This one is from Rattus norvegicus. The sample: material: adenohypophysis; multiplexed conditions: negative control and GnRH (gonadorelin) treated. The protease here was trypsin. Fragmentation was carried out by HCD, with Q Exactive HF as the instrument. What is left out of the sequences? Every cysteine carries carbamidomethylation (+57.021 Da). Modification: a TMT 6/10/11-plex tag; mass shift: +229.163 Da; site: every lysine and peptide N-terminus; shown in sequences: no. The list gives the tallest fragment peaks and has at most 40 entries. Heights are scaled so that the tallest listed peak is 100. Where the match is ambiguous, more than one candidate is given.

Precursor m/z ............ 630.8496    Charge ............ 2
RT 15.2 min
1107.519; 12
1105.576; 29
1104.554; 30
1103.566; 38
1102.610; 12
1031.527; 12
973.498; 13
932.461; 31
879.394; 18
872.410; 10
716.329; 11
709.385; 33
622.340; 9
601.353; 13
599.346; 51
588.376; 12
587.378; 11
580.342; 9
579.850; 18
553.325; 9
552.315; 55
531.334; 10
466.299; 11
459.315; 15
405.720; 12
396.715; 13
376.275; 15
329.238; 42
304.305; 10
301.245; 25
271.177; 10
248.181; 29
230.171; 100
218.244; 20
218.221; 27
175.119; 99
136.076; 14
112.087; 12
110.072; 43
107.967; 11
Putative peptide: VHQDTYIR (prob. 99%)
Elemental formula: C53[13C]4H90N15[15N]O16; Precursor mass error: +1.7 ppm; Bond coverage: 6 of 7; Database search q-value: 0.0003; Protein match: Engulfment and cell motility 2 (Elmo2, A0A8I6G6K9); Location: 397-404; Taxon: Rattus norvegicus; Precursor neutral mass: 1259.685 Da
Peak identities:
1107.519; 12 "?"
1105.576; 29 "?"
1104.554; 30 "?"
1103.566; 38 "?"
1102.610; 12 "?"
1031.527; 12 "?"
973.498; 13 "b6"
932.461; 31 "y7"
879.394; 18 "?"
872.410; 10 "?"
716.329; 11 "?"
709.385; 33 "b4"
622.340; 9 "prec-17(2+)"
601.353; 13 "?"
599.346; 51 "?"
588.376; 12 "?"
587.378; 11 "?"
580.342; 9 "?"
579.850; 18 "?"
553.325; 9 "?"
552.315; 55 "y4"
531.334; 10 "?"
466.299; 11 "b2"
459.315; 15 "?"
405.720; 12 "b5(2+)"
396.715; 13 "b5-18(2+)"
376.275; 15 "?"
329.238; 42 "b1"
304.305; 10 "?"
301.245; 25 "a1"
271.177; 10 "y2-17"
248.181; 29 "?"
230.171; 100 "tag ion"
218.244; 20 "?"
218.221; 27 "?"
175.119; 99 "y1"
136.076; 14 "Y immonium"
112.087; 12 "R-17 immonium"
110.072; 43 "H immonium"
107.967; 11 "?"